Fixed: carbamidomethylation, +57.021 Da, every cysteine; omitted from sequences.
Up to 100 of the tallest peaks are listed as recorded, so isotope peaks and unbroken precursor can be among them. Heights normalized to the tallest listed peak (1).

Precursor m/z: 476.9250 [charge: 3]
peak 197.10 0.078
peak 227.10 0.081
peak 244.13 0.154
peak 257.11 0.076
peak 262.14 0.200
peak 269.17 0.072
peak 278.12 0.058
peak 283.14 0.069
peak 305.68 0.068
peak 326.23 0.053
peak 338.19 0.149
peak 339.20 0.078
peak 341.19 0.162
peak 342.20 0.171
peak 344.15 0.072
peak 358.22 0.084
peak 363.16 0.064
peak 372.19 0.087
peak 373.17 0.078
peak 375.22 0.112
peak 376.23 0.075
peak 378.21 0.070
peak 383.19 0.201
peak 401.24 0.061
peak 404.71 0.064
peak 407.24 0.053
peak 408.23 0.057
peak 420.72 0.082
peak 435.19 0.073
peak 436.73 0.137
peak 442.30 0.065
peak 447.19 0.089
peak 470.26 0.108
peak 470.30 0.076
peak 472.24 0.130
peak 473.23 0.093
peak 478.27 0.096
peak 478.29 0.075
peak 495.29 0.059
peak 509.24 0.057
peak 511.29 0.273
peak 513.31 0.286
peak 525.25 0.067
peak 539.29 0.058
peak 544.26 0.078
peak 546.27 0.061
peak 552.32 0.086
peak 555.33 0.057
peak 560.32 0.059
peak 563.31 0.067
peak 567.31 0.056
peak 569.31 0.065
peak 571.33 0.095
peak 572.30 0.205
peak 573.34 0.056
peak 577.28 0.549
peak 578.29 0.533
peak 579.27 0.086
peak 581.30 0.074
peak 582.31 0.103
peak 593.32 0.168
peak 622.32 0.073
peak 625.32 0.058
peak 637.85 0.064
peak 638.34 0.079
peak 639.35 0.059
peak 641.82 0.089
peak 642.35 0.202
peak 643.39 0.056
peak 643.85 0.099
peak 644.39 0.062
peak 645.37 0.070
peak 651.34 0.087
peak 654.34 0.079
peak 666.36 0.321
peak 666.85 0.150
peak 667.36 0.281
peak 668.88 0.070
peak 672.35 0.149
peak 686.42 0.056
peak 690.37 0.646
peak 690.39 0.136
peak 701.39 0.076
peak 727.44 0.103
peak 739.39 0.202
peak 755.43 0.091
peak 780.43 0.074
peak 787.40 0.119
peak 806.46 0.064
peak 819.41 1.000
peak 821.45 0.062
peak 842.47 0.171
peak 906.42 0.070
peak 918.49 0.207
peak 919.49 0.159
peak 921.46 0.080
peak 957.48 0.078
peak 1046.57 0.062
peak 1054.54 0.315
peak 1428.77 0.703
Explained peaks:
ion	m/z
y2-H2O	244.13
y2	262.14
b6++	305.68
internal-VEI	342.20
internal-DLD	344.15
y3	375.22
b4	383.19
b9++	470.26
internal-KVEI	470.30
y4-H2O	472.24
y4-NH3	473.23
b5	511.29
y10-H2O++	572.30
y5	577.28
y10++	581.30
b6-NH3	593.32
y11++	637.85
b12++	641.82
y12++	666.36
y6-H2O	672.35
y6	690.37
b7	739.39
y7	819.41
y8	918.49
y8 M+1	919.49
y9	1046.57
b10	1054.54
precursor	1428.77
Matches: {"PGIDKVEISDLDK": "99%"}
Chemical formula: C62H105N15O23
Monoisotopic mass: 1427.7508 Da
Precursor error: +1.7 ppm
Explained intensity: 49%
Cleavages seen: 12 of 12

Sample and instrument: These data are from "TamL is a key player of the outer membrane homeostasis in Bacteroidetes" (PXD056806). The biological source of the sample is Flavobacterium johnsoniae. Conditions of this sample: medium: CYE medium. The protein sample was treated with trypsin for digestion. The mass spectrometer used for acquisition was timsTOF Pro.